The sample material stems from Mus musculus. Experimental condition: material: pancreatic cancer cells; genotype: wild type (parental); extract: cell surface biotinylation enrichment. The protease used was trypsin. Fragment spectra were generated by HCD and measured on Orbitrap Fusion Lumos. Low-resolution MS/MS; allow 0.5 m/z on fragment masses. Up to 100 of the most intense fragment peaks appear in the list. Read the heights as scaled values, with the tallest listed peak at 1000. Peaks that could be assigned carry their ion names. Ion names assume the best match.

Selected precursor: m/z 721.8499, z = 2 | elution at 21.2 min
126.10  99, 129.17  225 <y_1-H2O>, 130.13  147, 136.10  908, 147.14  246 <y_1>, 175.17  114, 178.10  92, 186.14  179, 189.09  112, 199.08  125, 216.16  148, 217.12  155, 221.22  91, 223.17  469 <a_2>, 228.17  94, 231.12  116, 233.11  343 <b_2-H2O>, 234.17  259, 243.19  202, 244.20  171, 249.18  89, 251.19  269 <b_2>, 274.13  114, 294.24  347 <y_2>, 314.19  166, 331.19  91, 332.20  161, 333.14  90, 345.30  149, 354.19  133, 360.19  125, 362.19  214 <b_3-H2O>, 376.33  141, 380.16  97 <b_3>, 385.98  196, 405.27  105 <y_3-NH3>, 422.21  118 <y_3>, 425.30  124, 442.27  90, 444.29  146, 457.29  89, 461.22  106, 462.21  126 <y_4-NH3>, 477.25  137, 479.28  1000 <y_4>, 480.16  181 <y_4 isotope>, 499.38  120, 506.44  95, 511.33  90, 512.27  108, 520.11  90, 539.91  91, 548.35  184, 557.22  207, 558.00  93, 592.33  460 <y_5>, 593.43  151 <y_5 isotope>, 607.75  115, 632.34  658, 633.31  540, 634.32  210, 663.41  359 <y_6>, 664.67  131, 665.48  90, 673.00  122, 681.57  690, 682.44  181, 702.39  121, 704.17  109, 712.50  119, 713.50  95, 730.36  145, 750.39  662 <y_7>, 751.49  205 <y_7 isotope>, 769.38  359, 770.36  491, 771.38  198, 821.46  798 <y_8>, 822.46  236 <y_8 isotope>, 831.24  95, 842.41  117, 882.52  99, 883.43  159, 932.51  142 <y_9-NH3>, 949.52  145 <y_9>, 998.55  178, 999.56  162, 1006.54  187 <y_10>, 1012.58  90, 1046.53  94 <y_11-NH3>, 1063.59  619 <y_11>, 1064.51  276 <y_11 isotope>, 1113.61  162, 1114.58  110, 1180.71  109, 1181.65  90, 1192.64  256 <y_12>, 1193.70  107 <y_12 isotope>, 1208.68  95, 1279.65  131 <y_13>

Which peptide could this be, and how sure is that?
YSEGGQASAIGQFK
Posterior probability: 99%

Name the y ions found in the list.
y1, y2, y3, y4, y5, y6, y7, y8, y9, y10, y11, y12 and y13.

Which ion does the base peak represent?
Ion: y_4. m/z: 479.28. Corresponds to the last 4 residues (GQFK), charge 1+.

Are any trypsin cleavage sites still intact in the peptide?
It has none.

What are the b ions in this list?
b2 and b3.